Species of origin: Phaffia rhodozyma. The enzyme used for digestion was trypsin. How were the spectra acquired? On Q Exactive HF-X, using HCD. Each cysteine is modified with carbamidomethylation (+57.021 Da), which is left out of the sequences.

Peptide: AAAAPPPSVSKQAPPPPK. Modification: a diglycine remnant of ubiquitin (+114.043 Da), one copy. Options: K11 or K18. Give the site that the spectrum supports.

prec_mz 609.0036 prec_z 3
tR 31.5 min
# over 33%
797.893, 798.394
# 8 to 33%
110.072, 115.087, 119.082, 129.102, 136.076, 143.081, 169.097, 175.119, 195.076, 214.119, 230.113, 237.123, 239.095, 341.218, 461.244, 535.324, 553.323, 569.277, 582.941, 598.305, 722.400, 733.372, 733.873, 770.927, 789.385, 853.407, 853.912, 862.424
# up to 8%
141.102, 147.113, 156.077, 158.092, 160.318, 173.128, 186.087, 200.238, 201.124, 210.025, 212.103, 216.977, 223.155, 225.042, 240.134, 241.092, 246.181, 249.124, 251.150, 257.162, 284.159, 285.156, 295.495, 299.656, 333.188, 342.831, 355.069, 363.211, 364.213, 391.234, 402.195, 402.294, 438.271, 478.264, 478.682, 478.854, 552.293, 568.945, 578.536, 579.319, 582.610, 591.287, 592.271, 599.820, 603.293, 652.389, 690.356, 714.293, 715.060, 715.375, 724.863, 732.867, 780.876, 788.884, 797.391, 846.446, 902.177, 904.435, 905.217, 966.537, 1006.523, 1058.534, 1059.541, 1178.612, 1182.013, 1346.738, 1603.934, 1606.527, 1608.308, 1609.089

The modified residue is K11: AAAAPPPSVSK[+114.0429]QAPPPPK. There is a fit between y1 at 147.113, y3 at 341.218 and y5 at 535.324 and K11, and none between y1 at 147.113, y3 at 341.218 and y5 at 535.324 and K18.

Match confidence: 99%
Marked peaks:
- y1, 147.113
- y3, 341.218
- y4, 438.271
- y5, 535.324
- y12, 1346.738
- y13²⁺, 722.400
- y14²⁺, 770.927
- b2, 143.081
- b3, 214.119
- b4, 285.156
- y1-H2O, 129.102
- a2, 115.087
- a4, 257.162
Further peaks fit a co-eluting peptide: TQESYRPSLYHQASR [z=3] - y1 175.119, b2 230.113, y3 333.188, y4 461.244, y5 598.305, y9 1058.534